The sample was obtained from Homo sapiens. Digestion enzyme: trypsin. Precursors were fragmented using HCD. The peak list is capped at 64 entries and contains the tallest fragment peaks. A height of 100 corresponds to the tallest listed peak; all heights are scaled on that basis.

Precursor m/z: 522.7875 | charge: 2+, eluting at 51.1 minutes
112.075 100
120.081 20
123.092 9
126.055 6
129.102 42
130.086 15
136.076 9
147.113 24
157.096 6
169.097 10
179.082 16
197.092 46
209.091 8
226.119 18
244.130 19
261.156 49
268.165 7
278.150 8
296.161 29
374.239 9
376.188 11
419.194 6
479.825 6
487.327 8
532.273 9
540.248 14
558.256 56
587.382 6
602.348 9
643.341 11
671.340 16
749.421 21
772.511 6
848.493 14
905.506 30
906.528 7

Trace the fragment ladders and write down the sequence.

Precursor: m/z 522.7875; charge: 2+; neutral mass: 1043.560 Da.

y series, read from the C-terminus, starting from water plus a proton (19.018):
y1 147.113: +128.095 = K
y2 261.156: +114.043 = N
y3 374.239: +113.083 = L/I
y4 487.327: +113.088 = L/I
y5 602.348: +115.021 = D
y6 749.421: +147.073 = F
y7 848.493: +99.072 = V
y8 905.506: +57.013 = G
From the final y ion to the full peptide (MH+): 139.06 = P with the terminal +42.01

b series (read from the N-terminus; start 1.007, a proton):
b ion 197.092: +196.085 = a stretch that the mass alone does not identify
b ion 296.161: +99.069 = V
b ion 558.256: +262.095 = a gap that fits D + F, or M + M (order open)
b ion 671.340: +113.084 = L/I
Last b -> MH+ - H2O (whole peptide): 355.22 = a stretch that the mass alone does not identify

Sequence matched: (ac)-PGVFDLINK (theoretical mass 1043.565 Da). Caveat: nothing in these steps tells L from I.

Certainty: 99%
Fragment annotation: 112.075 (a1), 558.256 (b5), 261.156 (y2), 197.092 (b2), 129.102 (y1-H2O), 905.506 (y8), 296.161 (b3), 147.113 (y1), 749.421 (y6), 120.081 (imm(F)), 244.130 (y2-NH3), 671.340 (b6), 179.082 (b2-H2O), 130.086 (y1-NH3), 848.493 (y7), 540.248 (b5-H2O), 376.188 (int FDL), 643.341 (a6), 169.097 (a2), 374.239 (y3), 602.348 (y5), 278.150 (b3-H2O), 487.327 (y4), 268.165 (a3), 419.194 (int GVFD), 157.096 (int GV)